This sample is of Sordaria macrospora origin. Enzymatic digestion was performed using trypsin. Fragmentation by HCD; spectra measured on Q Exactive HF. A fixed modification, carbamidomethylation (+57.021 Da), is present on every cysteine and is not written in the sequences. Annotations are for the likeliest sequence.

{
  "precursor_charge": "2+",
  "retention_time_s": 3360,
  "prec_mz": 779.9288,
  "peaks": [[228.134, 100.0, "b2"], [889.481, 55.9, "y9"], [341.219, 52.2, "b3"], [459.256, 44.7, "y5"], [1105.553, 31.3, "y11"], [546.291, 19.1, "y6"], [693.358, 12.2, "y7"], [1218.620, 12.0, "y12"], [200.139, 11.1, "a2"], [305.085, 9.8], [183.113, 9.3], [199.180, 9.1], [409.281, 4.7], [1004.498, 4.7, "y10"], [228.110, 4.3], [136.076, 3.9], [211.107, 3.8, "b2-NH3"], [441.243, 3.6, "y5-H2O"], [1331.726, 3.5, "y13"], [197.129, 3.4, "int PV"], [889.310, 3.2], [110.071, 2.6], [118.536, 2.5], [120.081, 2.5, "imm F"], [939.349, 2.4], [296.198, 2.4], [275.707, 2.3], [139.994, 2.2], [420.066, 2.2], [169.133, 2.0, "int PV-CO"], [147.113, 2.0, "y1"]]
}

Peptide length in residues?
Number of residues: 15.

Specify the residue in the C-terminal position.
It is lysine (K).

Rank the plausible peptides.
INLITDPVFSPGGTK - very high

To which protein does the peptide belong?
Metallo-beta-lactamase domain-containing protein (SMACR_00316, A0A8S9A562), residues 35 to 49.

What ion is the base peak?
m/z 228.134 is identified as b2, representing the first 2 residues (IN), charge 1+.